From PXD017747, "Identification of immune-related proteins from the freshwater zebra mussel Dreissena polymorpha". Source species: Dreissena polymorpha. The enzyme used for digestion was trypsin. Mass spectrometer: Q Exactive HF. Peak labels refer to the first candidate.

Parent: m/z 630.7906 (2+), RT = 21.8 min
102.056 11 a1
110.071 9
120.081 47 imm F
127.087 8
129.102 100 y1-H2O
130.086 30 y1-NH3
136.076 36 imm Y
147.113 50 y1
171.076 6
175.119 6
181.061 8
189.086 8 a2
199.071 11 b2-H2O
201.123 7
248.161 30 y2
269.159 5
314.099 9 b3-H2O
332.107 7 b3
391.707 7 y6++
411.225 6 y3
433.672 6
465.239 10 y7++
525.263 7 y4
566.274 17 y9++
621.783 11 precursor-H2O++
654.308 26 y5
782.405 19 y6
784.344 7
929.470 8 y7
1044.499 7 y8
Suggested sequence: ESDFKENYTK (0.99)
Formula: C55H81N13O21
Protein: Sushi, von Willebrand factor type A, EGF and pentraxin domain-containing protein 1 (DPMN_153624, A0A9D4J685)
Location: 521-530
Residues the ladder does not order: none